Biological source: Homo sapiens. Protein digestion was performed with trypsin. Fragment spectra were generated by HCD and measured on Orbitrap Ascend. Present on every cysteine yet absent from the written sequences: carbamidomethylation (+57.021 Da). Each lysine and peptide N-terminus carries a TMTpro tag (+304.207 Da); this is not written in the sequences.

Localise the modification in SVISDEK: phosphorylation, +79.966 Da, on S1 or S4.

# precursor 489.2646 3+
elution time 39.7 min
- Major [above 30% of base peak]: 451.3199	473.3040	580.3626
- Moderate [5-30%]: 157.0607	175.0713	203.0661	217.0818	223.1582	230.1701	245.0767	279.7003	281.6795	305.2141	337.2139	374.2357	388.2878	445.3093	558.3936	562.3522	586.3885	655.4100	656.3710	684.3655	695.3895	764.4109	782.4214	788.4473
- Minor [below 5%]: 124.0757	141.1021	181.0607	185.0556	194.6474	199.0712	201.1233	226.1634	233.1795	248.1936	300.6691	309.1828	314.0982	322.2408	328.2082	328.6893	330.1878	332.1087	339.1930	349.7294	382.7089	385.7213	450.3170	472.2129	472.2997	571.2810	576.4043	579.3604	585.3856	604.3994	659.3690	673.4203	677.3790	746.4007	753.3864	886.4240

Modification at S1 explains b(2) at 571.2810, b(3) at 684.3655 and y(4) at 782.4214; modification at S4 does not. Modified at S1: S[Phospho]VISDEK.

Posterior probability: 99%
Assigned peaks:
451.3199 y(1)
226.1634 y(1)(2+)
580.3626 y(2)
695.3895 y(3)
782.4214 y(4)
472.2129 b(1)
571.2810 b(2)
684.3655 b(3)
886.4240 b(5)
562.3522 y(2)-18
281.6795 y(2)-18(2+)
677.3790 y(3)-18
339.1930 y(3)-18(2+)
764.4109 y(4)-18
382.7089 y(4)-18(2+)
473.3040 b(2)-98
586.3885 b(3)-98
673.4203 b(4)-98
753.3864 b(4)-18
788.4473 b(5)-98
656.3710 a(3)
175.0713 int SD-28
185.0556 int SD-18
201.1233 int IS
203.0661 int SD
217.0818 int DE-28
245.0767 int DE
314.0982 int SDE-18
332.1087 int SDE
305.2141 whole tag